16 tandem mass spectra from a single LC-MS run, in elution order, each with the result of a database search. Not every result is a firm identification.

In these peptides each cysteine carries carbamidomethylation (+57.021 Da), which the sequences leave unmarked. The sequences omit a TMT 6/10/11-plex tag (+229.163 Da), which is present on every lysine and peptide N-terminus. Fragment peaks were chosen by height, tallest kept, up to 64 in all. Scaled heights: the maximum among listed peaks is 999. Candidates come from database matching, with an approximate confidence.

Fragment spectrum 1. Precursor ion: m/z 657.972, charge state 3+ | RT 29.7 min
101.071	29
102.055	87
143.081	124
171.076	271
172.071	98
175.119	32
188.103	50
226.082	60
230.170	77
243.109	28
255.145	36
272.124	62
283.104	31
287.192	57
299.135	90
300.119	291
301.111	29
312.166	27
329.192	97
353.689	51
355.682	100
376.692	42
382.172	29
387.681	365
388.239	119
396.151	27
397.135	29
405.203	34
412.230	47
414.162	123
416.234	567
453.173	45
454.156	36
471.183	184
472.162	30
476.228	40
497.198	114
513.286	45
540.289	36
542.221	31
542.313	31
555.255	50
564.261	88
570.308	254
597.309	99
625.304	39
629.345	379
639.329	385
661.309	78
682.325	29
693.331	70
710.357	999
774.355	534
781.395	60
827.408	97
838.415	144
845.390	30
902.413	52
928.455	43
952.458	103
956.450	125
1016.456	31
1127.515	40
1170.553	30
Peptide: GEPGSP(+15.99)GENGAP(+15.99)GQM(+15.99)GPR [more likely than not]
Measured neutral mass: 1970.894 Da
Peak annotations:
ion	m/z
Imm-Q	101.071
Imm-E	102.055
int P(+15.99)G-CO	143.081
int P(+15.99)G	171.076
int NG	172.071
y1	175.119
cleaved tag	230.170
int NGA	243.109
y2-NH3	255.145
int GEN-H2O	283.104
b1	287.192
int P(+15.99)GQ	299.135
int P(+15.99)GE	300.119
int GEN	301.111
y3-NH3	312.166
y3	329.192
y7-CH4SO++	355.682
y7++	387.681
a2	388.239
y4-CH4SO	412.230
int P(+15.99)GEN	414.162
b2	416.234
int P(+15.99)GENG	471.183
y4	476.228
b3	513.286
y5-CH4SO	540.289
int P(+15.99)GENGA	542.221
a4	542.313
b4	570.308
y6-CH4SO	597.309
b5-H2O	639.329
y6	661.309
y7-CH4SO	710.357
y7	774.355
y8-CH4SO	781.395
b7	827.408
y9-CH4SO	838.415
y8	845.390
y9	902.413
a8	928.455
y10-CH4SO	952.458
b8	956.450
y10	1016.456
b10	1127.515

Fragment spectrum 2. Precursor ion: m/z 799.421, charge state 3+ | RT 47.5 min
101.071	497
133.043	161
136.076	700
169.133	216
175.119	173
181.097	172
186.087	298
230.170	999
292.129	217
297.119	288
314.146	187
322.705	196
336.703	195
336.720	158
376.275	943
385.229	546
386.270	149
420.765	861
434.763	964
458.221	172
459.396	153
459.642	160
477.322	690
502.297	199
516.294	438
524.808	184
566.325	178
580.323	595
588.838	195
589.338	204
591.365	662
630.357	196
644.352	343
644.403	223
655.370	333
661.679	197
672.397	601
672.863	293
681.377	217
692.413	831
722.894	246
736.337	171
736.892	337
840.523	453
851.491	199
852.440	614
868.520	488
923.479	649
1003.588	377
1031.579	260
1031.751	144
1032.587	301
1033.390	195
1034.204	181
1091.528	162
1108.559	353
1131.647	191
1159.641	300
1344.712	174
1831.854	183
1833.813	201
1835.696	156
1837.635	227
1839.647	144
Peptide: RASQPVYQQGQACTNTK selected as M+1 [almost certain]
Mods: only the fixed ones; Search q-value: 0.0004; Measured neutral mass: 2395.241 Da (M+1 peak)
Peak annotations:
ion	m/z
Imm-Q	101.071
Imm-C(cam)	133.043
Imm-Y	136.076
int QG	186.087
cleaved tag	230.170
int YQ	292.129
int QQG	314.146
b4++	336.703
y1	376.275
b5++	385.229
b1	386.270
b6++	434.763
y2	477.322
b7++	516.294
b8++	580.323
y3	591.365
b9++	644.352
a4	644.403
b4-NH3	655.370
b4	672.397
b10++	672.863
y4	692.413
b11++	736.892
a6	840.523
b6-NH3	851.491
y5	852.440
b6	868.520
y6	923.479
a7	1003.588
b7	1031.579
b7 13C	1032.587
y8-NH3	1091.528
y8	1108.559
a8	1131.647
b8	1159.641
b10	1344.712

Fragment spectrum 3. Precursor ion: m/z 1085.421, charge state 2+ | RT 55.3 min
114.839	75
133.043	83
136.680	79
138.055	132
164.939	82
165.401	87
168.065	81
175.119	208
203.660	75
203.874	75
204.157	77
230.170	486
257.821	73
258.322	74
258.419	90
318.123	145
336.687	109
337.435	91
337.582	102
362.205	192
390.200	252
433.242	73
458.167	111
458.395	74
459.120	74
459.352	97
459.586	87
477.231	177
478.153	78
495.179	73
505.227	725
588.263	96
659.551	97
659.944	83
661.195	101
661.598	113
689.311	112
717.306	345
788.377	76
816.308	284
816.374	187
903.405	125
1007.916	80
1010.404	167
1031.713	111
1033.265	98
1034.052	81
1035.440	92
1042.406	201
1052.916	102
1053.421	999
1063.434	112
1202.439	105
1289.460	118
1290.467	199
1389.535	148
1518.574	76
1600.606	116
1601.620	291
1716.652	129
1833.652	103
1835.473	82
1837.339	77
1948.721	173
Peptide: CDM(+15.99)EVSCPEGYTCCR selected as M+1 [almost certain]
Mods: oxidation on M3; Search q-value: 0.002; Measured neutral mass: 2168.827 Da (M+1 peak)
Peak annotations:
ion	m/z
Imm-C(cam)	133.043
y1	175.119
cleaved tag	230.170
y2-NH3	318.123
a1	362.205
b1	390.200
a2	477.231
y3-NH3	478.153
y3	495.179
b2	505.227
b3-CH4SO	588.263
b4-CH4SO	717.306
y6	816.308
b5-CH4SO	816.374
b6-CH4SO	903.405
y8	1042.406
p-CH4SO++	1052.916
p-CH4SO++ 13C	1053.421
b7-CH4SO	1063.434
y9	1202.439
y10	1289.460
y10 13C	1290.467
y13-CH4SO	1600.606
y13-CH4SO 13C	1601.620

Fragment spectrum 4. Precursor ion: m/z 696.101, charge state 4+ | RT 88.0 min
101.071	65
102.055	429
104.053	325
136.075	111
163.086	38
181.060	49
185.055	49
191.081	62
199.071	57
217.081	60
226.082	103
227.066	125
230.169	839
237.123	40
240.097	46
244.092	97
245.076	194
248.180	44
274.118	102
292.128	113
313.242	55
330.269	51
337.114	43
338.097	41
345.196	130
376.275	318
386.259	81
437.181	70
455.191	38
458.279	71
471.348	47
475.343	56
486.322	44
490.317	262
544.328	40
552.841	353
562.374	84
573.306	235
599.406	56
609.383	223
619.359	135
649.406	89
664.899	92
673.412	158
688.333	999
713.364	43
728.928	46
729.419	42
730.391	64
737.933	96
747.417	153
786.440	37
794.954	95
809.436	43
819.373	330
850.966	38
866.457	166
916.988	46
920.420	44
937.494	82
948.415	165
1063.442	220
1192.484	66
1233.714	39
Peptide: DLDDMEDENEQLKQENK selected as M+1 [almost certain]
Mods: only the fixed ones; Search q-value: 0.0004; Measured neutral mass: 2780.375 Da (M+1 peak)
Peak annotations:
ion	m/z
Imm-Q	101.071
Imm-E	102.055
Imm-M	104.053
int ED-CO	217.081
int EN-H2O	226.082
int ED-H2O	227.066
cleaved tag	230.169
int EN	244.092
int ED	245.076
b1	345.196
y1	376.275
b2	458.279
int LK	471.348
int KQ	486.322
y2	490.317
y5-NH3++	544.328
y5++	552.841
b3	573.306
int QLK	599.406
y6++	609.383
y3	619.359
y7-NH3++	664.899
y7++	673.412
b4	688.333
y8-H2O++	728.928
y4-NH3	730.391
y8++	737.933
y4	747.417
y9-NH3++	786.440
y9++	794.954
b5	819.373
y10-NH3++	850.966
y11++	916.988
a6	920.420
b6	948.415
b7	1063.442
b8	1192.484

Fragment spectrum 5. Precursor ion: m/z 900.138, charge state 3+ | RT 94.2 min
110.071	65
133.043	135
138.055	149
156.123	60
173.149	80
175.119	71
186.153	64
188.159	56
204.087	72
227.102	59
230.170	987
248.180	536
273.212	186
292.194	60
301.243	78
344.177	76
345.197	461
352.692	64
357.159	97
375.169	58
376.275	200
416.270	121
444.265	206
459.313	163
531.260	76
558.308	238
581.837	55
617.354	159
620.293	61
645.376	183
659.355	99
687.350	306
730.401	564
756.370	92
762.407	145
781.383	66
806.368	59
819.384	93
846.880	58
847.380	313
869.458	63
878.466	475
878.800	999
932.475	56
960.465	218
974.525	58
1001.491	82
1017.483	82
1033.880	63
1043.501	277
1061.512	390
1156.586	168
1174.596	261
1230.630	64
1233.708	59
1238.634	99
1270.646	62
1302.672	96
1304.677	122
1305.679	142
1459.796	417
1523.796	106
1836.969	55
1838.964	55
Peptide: DVNECLTIPEACKGEM(+15.99)K selected as M+1 [highly likely]; alternatively DVNECLTIP(+15.99)EACKGEMK selected as M+1 [less likely]
The peaks do not settle the modification site.
Mods: oxidation on M16; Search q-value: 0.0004; Measured neutral mass: 2697.392 Da (M+1 peak)
Peak annotations for the leading candidate:
ion	m/z
Imm-C(cam)	133.043
cleaved tag	230.170
b1	345.197
int CLT-H2O	357.159
int CLT	375.169
y1	376.275
a2	416.270
b2	444.265
y2-CH4SO	459.313
b3	558.308
y4-CH4SO	645.376
a4	659.355
b4	687.350
y9-CH4SO++	730.401
y9++	762.407
a5	819.384
b5	847.380
y11++	869.458
p-CH4SO+++	878.466
p-CH4SO+++ 13C	878.800
a6	932.475
b6	960.465
b7-H2O	1043.501
b7	1061.512
b8-H2O	1156.586
b8	1174.596
y7-CH4SO	1233.708
y9-CH4SO	1459.796
y9	1523.796

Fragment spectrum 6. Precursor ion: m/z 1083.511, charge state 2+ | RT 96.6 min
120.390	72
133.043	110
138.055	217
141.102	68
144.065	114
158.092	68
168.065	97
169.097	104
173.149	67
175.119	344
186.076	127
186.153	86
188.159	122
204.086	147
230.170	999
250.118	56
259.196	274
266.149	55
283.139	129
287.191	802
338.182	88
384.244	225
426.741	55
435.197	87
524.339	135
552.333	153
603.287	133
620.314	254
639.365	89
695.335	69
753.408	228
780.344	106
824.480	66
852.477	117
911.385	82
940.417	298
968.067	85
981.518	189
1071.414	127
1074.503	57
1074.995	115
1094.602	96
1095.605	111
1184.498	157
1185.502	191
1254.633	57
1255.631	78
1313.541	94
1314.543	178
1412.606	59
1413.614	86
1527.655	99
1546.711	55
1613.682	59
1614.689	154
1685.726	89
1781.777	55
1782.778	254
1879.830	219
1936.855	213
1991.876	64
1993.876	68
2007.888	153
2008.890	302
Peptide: GPPASNVELCMCPANYR selected as M+1 [almost certain]
Mods: only the fixed ones; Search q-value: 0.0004; Measured neutral mass: 2165.007 Da (M+1 peak)
Peak annotations:
ion	m/z
Imm-C(cam)	133.043
int PA-CO	141.102
y1-NH3	158.092
int PA	169.097
y1	175.119
cleaved tag	230.170
a1	259.196
int PPA	266.149
int PAN	283.139
b1	287.191
y2	338.182
b2	384.244
y3-NH3	435.197
a4	524.339
b4	552.333
y5-NH3	603.287
y5	620.314
b5	639.365
b6	753.408
y6	780.344
a7	824.480
b7	852.477
y7	911.385
b8	981.518
y8	1071.414
p-NH3++	1074.503
b9	1094.602
b9 13C	1095.605
y9	1184.498
y9 13C	1185.502
b10	1254.633
b10 13C	1255.631
y10	1313.541
y10 13C	1314.543
y11	1412.606
y11 13C	1413.614
y13	1613.682
y13 13C	1614.689
y15	1781.777
y15 13C	1782.778

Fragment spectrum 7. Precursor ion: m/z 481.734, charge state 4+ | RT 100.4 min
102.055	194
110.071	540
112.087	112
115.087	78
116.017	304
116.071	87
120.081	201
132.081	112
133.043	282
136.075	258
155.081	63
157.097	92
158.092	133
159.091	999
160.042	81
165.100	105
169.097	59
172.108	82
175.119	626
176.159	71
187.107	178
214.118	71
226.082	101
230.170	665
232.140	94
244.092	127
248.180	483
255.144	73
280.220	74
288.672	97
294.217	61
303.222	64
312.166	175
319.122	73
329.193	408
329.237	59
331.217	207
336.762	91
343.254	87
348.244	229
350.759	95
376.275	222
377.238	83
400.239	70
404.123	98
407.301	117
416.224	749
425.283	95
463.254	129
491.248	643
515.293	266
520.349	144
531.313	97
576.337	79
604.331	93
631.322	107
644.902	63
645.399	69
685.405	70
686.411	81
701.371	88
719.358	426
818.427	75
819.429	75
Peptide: TCIDVNECWVSPGR selected as M+2 [almost certain]
Mods: only the fixed ones; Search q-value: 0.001; Measured neutral mass: 1922.907 Da (M+2 peak)
Peak annotations:
ion	m/z
Imm-E	102.055
Imm-R-NH3	112.087
Imm-C(cam)	133.043
int PG	155.081
y1-NH3	158.092
Imm-W	159.091
y3++	165.100
int VS-H2O	169.097
y1	175.119
int VS	187.107
int VN	214.118
int NE-H2O	226.082
cleaved tag	230.170
y2	232.140
int NE	244.092
a1	303.222
y3-NH3	312.166
y3	329.193
b1	331.217
int NEC	404.123
y4	416.224
a2	463.254
b2	491.248
y5	515.293
a3	576.337
b3	604.331
y6	701.371
b4	719.358
b5	818.427
b5 13C	819.429

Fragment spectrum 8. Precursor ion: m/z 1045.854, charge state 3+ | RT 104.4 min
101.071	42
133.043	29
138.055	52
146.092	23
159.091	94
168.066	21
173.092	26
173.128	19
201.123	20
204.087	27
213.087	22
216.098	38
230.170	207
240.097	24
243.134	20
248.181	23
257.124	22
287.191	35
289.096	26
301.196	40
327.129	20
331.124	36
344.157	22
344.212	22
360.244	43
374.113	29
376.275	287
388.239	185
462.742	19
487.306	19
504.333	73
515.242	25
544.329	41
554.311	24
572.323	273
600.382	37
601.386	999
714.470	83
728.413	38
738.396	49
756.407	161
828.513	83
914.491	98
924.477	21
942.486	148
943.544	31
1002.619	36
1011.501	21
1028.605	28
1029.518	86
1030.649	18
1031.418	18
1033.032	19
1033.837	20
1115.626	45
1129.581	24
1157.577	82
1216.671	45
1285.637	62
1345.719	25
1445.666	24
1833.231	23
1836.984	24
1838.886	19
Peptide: GTPSPSWSQQCSGSLETATDNLPQK selected as M+1 [almost certain]
Mods: only the fixed ones; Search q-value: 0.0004; Measured neutral mass: 3134.540 Da (M+1 peak)
Peak annotations:
ion	m/z
Imm-Q	101.071
Imm-C(cam)	133.043
Imm-W	159.091
int TA	173.092
int SL-CO	173.128
int SL	201.123
int SQ	216.098
cleaved tag	230.170
int LE	243.134
int QQ	257.124
b1	287.191
int QC	289.096
y3++	301.196
int TDN	331.124
int SQQ	344.157
a2	360.244
y1	376.275
b2	388.239
y2-NH3	487.306
y2	504.333
a4	544.329
b4-H2O	554.311
b4	572.323
y3	601.386
y4	714.470
a6	728.413
b6-H2O	738.396
b6	756.407
y5	828.513
a7	914.491
b7-H2O	924.477
b7	942.486
y6	943.544
b8-H2O	1011.501
b8	1029.518
y8	1115.626
a9	1129.581
b9	1157.577
y9	1216.671
b10	1285.637
y10	1345.719
b11	1445.666

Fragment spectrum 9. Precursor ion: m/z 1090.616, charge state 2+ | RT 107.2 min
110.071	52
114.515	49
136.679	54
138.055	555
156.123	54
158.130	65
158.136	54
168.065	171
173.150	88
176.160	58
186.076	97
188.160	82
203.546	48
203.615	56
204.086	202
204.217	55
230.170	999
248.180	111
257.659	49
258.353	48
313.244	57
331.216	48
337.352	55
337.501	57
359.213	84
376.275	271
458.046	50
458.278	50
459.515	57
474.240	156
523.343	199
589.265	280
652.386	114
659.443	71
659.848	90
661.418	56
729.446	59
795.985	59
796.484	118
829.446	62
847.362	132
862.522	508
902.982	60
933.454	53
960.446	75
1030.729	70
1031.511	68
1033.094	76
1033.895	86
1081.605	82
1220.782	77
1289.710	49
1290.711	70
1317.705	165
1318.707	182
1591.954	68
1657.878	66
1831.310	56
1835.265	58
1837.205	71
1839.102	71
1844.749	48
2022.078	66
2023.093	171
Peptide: EDDSGNLKPLEFK selected as M+1 [almost certain]
Mods: only the fixed ones; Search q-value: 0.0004; Measured neutral mass: 2179.217 Da (M+1 peak)
Peak annotations:
ion	m/z
cleaved tag	230.170
a1	331.216
b1	359.213
y1	376.275
b2	474.240
y2	523.343
b3	589.265
y3	652.386
y10++	795.985
y10++ 13C	796.484
b6	847.362
y5	862.522
b7	960.446
p-NH3++	1081.605
a8	1289.710
a8 13C	1290.711
b8	1317.705
b8 13C	1318.707

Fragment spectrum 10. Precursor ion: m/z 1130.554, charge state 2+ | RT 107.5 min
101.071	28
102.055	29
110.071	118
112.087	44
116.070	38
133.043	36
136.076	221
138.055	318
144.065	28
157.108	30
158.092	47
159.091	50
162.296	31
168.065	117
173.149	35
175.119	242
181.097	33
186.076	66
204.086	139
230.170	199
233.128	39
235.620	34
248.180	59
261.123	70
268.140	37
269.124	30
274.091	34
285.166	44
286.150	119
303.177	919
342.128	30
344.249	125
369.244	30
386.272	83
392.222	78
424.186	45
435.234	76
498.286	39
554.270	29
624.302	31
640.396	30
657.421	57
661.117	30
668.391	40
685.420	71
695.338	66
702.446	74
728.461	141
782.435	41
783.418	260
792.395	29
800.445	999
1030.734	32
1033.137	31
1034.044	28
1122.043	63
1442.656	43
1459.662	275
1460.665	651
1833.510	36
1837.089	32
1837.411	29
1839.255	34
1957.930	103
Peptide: REGIDPAPYYWYTDQR selected as M+1 [highly likely]
Mods: only the fixed ones; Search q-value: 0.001; Measured neutral mass: 2259.093 Da (M+1 peak)
Peak annotations:
ion	m/z
Imm-Q	101.071
Imm-E	102.055
Imm-R-NH3	112.087
Imm-Y	136.076
y1-H2O	157.108
y1-NH3	158.092
Imm-W	159.091
y1	175.119
cleaved tag	230.170
int PY-CO	233.128
int PY	261.123
y2-H2O	285.166
y2-NH3	286.150
y2	303.177
b1	386.272
int PYY	424.186
b2-NH3	498.286
a4	657.421
b4-NH3	668.391
b4	685.420
b5-H2O	782.435
b5-NH3	783.418
b5	800.445
y11	1459.662
y11 13C	1460.665

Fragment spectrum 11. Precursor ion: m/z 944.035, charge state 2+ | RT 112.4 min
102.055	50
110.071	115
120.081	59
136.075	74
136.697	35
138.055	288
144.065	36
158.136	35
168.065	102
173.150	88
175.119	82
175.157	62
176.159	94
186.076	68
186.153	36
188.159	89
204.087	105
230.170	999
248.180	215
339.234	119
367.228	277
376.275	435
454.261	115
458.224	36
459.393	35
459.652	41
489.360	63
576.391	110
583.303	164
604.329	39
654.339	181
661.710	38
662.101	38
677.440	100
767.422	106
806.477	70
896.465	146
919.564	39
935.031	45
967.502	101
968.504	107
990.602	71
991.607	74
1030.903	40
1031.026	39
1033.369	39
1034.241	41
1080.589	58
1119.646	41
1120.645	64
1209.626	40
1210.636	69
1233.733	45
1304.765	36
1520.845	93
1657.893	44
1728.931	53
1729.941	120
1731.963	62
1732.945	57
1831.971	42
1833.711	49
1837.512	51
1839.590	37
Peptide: HSEALEALETSIK selected as M+1 [almost certain]
Mods: only the fixed ones; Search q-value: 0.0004; Measured neutral mass: 1886.055 Da (M+1 peak)
Peak annotations:
ion	m/z
Imm-E	102.055
Imm-H	110.071
cleaved tag	230.170
a1	339.234
b1	367.228
y1	376.275
b2	454.261
y2	489.360
y3	576.391
b3	583.303
b4	654.339
y4	677.440
b5	767.422
y5	806.477
b6	896.465
y6	919.564
b7	967.502
b7 13C	968.504
y7	990.602
y7 13C	991.607
b8	1080.589
y8	1119.646
y8 13C	1120.645
b9	1209.626
b9 13C	1210.636

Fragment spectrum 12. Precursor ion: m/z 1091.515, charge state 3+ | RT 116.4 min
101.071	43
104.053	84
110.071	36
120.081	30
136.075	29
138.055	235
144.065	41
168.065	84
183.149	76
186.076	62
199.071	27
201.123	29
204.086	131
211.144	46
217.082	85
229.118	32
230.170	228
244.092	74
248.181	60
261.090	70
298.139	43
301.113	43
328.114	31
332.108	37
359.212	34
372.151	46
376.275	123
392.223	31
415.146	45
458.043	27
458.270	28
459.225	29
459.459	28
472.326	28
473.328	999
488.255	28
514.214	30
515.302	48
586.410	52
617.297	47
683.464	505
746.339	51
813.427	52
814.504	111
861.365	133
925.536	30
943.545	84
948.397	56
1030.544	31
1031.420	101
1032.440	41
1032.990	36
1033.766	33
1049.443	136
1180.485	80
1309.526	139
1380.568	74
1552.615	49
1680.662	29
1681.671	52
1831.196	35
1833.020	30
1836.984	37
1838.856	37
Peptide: EEEEDSTMEAGDQVSEDTVEM(+15.99)PLPK selected as M+3 [more likely than not]; alternatively EEEEDSTM(+15.99)EAGDQVSEDTVEMPLPK selected as M+3 [less likely]
The peaks do not settle the modification site.
Measured neutral mass: 3271.523 Da (M+3 peak)
Peak annotations for the leading candidate:
ion	m/z
Imm-Q	101.071
Imm-M	104.053
int PL-CO	183.149
int SE-H2O	199.071
int TV	201.123
int PL	211.144
int SE	217.082
int VE	229.118
cleaved tag	230.170
int DQ	244.092
int ME	261.090
int GDQ	301.113
int EDS	332.108
b1	359.212
int AGDQ	372.151
y1	376.275
y2	473.328
b2	488.255
y3	586.410
b3	617.297
y4	683.464
b4	746.339
b5	861.365
b6	948.397
b7	1049.443
b8	1180.485
b9	1309.526
b10	1380.568
b12	1552.615
b13	1680.662
b13 13C	1681.671

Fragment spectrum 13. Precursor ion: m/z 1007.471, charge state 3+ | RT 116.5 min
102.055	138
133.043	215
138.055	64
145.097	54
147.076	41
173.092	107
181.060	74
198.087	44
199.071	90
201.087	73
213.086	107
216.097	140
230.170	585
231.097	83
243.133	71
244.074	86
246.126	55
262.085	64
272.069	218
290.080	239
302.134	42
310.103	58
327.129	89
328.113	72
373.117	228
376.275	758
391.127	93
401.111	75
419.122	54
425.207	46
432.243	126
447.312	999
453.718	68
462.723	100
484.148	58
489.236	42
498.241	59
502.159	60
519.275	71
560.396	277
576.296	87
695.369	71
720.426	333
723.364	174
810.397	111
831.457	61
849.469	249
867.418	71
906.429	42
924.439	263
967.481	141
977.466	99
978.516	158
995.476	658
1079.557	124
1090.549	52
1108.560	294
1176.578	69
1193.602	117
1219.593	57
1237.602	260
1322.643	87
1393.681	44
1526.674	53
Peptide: W(+15.99)SGFSGGAIECETAENTEECIAK [highly likely]
Mods: oxidation on W1; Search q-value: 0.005; Measured neutral mass: 3019.391 Da
Peak annotations:
ion	m/z
Imm-E	102.055
Imm-C(cam)	133.043
int TA-CO	145.097
int TA	173.092
int NT-H2O	198.087
int AE	201.087
int ET-H2O	213.086
int NT	216.097
cleaved tag	230.170
int ET	231.097
int IE	243.133
int EC-CO	262.085
int EC-H2O	272.069
int EC	290.080
int ETA	302.134
int CET-H2O	373.117
y1	376.275
int CET	391.127
int ECE-H2O	401.111
int ECE	419.122
b1	432.243
y2	447.312
b2	519.275
y3	560.396
b3	576.296
a4	695.369
y4	720.426
b4	723.364
b5	810.397
y5-H2O	831.457
y5	849.469
b6	867.418
b7-H2O	906.429
b7	924.439
a8	967.481
b8-H2O	977.466
y6	978.516
b8	995.476
y7	1079.557
b9-H2O	1090.549
b9	1108.560
y8-NH3	1176.578
y8	1193.602
b10-H2O	1219.593
b10	1237.602
y9	1322.643
y10	1393.681
b12	1526.674

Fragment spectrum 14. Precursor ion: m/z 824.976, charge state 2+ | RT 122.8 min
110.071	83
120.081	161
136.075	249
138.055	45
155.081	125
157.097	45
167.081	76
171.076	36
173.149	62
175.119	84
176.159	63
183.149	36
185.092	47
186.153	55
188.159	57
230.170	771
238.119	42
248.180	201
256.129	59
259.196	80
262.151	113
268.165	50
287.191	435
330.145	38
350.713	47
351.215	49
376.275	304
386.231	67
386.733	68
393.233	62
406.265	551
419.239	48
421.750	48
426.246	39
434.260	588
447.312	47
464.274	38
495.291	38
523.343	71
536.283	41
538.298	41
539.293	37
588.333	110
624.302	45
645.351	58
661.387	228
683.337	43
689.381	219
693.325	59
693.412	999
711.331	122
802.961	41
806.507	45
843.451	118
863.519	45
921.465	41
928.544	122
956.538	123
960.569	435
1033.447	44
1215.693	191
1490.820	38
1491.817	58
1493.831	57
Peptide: GFPGTPGLP(+15.99)GFK [more likely than not]
Measured neutral mass: 1647.937 Da
Peak annotations:
ion	m/z
Imm-F	120.081
int PG	155.081
int P(+15.99)G	171.076
cleaved tag	230.170
int PGT-H2O	238.119
int PGT	256.129
a1	259.196
int PGL	268.165
b1	287.191
y1	376.275
a2	406.265
b2	434.260
y2	523.343
b4	588.333
a5	661.387
b5	689.381
y4	693.412
b7	843.451
y6	863.519
a8	928.544
b8	956.538
y7	960.569
y10	1215.693

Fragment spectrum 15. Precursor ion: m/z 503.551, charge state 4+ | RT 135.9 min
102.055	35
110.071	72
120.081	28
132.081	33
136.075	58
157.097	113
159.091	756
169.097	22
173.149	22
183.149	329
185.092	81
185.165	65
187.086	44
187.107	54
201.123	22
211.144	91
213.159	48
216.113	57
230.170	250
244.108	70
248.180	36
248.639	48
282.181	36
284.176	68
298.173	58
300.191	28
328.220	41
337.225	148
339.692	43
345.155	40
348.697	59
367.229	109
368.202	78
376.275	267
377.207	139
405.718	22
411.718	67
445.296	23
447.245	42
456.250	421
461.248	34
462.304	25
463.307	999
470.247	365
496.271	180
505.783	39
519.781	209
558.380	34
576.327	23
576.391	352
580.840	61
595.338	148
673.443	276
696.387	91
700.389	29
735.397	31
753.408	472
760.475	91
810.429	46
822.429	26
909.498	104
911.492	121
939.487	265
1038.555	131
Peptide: HEVTGWVLVSPLSK selected as M+1 [almost certain]
Mods: only the fixed ones; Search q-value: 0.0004; Measured neutral mass: 2010.175 Da (M+1 peak)
Peak annotations:
ion	m/z
Imm-E	102.055
Imm-H	110.071
int SP-CO	157.097
Imm-W	159.091
int VS-H2O	169.097
int PL-CO	183.149
int SP	185.092
int VL-CO	185.165
int VS	187.107
int VT	201.123
int PL	211.144
int VL	213.159
int GW-CO	216.113
cleaved tag	230.170
int GW	244.108
b2++	248.639
int LVS-H2O	282.181
b3++	298.173
int LVS	300.191
y4-H2O++	328.220
y4++	337.225
b4-H2O++	339.692
int TGW	345.155
b4++	348.697
b1	367.229
b5-H2O++	368.202
y1	376.275
b5++	377.207
y2-H2O	445.296
y2	463.307
b6++	470.247
b2	496.271
b7++	519.781
y3-H2O	558.380
b8++	576.327
y3	576.391
b3	595.338
y4	673.443
b4	696.387
b5-H2O	735.397
b5	753.408
y5	760.475
a6	911.492
b6	939.487
b7	1038.555

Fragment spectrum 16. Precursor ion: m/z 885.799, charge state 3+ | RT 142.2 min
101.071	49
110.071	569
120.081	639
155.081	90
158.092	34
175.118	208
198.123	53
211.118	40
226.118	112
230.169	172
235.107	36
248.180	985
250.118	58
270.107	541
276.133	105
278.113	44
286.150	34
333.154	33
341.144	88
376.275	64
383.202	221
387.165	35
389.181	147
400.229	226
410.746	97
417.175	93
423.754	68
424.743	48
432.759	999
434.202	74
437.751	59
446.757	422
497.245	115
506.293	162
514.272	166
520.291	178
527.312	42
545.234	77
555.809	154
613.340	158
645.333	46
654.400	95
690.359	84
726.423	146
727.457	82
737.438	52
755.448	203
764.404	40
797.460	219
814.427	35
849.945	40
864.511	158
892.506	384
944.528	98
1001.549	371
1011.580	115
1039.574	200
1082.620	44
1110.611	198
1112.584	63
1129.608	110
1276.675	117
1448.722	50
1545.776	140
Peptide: Q(-17.03)LISTHFAPGDFQGFALVNPQR [more likely than not]
Measured neutral mass: 2654.375 Da
Peak annotations:
ion	m/z
Imm-Q	101.071
Imm-H	110.071
Imm-F	120.081
int PG	155.081
y1-NH3	158.092
y1	175.118
int PQ-CO	198.123
int PQ	226.118
cleaved tag	230.169
int PGD	270.107
int FQ	276.133
y2-NH3	286.150
int FQG	333.154
int APGD	341.144
y3-NH3	383.202
y3	400.229
int PGDF	417.175
b6-H2O++	437.751
b6++	446.757
y4-NH3	497.245
y4	514.272
b7++	520.291
int PGDFQ	545.234
b8++	555.809
y5	613.340
b4	654.400
b11++	690.359
y6	726.423
a5	727.457
b5-H2O	737.438
b5	755.448
y7	797.460
a6	864.511
b6	892.506
y8	944.528
y9	1001.549
a7	1011.580
b7	1039.574
a8	1082.620
b8	1110.611
y10-NH3	1112.584
y10	1129.608
y11	1276.675
y13	1448.722
y14	1545.776

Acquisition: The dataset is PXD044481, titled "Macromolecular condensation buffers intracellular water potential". Source species: Mus musculus. Sample details: material: primary lung fibroblasts; tmt channels: control, hypoosmotic, hyperosmotic, low temperature, high temperature (duplicates) mixed in one run. The sample was digested using trypsin. Instrument: Q Exactive, HCD.